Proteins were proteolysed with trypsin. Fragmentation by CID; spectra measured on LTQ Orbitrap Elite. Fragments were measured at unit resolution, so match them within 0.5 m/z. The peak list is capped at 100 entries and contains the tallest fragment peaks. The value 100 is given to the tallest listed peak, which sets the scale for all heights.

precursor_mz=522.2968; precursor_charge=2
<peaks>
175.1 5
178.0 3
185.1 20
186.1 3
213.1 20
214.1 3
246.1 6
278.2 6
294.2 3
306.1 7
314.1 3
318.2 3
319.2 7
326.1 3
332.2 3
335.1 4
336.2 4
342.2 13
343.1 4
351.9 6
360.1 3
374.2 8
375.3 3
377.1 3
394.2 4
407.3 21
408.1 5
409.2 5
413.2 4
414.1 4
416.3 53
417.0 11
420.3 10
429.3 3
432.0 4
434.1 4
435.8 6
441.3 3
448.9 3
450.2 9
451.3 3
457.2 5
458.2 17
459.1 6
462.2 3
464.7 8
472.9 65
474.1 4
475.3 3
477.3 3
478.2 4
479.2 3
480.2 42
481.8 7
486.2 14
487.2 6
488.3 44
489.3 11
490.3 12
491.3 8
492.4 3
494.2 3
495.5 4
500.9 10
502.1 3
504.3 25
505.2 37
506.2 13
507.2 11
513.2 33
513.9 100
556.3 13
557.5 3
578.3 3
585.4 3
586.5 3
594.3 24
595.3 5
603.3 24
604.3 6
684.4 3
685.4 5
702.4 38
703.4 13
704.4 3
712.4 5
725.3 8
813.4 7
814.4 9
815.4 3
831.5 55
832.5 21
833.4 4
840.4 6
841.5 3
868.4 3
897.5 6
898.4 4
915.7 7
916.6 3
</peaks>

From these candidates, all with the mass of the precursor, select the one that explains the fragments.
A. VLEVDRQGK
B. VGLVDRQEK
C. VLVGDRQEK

A, which is VLEVDRQGK. Ion types: b and y; matched: 17 for A, 3 for B and 6 for C.

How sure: 99%
Labelled peaks: y8 2+ (472.9); y7 (831.5); y7 2+ (416.3); y4 (488.3); y6 (702.4); p-H2O 2+ (513.2); y5 (603.3); y7-H2O 2+ (407.3); y7 isotope (832.5); a2 (185.1); b2 (213.1); y6 isotope (703.4); b3 (342.2); b5 (556.3); y4 isotope (489.3); y7-NH3 (814.4); y7-H2O (813.4); b8 (897.5); b7 (840.4); y5 isotope (604.3); y6-NH3 (685.4); b6 (712.4); b8 isotope (898.4); b5 isotope (557.5); b4 (441.3); y5-H2O (585.4); b7 isotope (841.5); y3 (332.2); y7-NH3 isotope (815.4)